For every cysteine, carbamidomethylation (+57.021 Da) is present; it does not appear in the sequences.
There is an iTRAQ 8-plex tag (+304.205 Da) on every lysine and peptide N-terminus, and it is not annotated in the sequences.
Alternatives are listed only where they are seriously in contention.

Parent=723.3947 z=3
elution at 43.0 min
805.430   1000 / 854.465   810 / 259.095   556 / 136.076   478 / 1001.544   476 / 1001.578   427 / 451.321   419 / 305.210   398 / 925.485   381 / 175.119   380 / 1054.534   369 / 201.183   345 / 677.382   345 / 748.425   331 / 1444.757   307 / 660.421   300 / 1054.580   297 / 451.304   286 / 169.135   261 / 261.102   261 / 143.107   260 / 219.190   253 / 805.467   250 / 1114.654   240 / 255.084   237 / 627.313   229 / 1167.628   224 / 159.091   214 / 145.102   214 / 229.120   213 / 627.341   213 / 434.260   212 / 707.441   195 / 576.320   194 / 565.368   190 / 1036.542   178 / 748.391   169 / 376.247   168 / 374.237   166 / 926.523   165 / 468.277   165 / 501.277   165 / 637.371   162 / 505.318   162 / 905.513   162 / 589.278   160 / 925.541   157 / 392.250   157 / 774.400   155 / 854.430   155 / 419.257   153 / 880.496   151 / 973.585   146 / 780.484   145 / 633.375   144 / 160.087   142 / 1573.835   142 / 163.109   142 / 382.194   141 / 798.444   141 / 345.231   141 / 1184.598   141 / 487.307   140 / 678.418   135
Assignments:
mz,ion
175.119,y1 +R
627.313,y5
854.465,y8 +GGI
925.485,y9 +A
1054.534,y10 +E
1167.628,y11 +I
392.250,b1 +S
677.382,b4 +IGD
748.425,b5 +A
805.430,b6 +G
1001.544,b8 +PV
1114.654,b9 +I
1036.542,y10-H2O
136.076,immonium Y
Peptide matches:
1) SIGDAGPVIEAGGIFAYAR (confidence 99%)
Modifications: only the fixed ones; Error: +2.0 ppm; Matched intensity: 35%; Measured neutral mass: 2167.162 Da

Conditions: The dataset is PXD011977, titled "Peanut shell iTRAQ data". Sampled organism(s): Arachis hypogaea. Sample details: run type: fraction series; material: shell; extract: high-pH reversed-phase peptide fraction; itraq channels: mixed treatment conditions. Digestion protease: trypsin. Source instrument: TripleTOF 5600.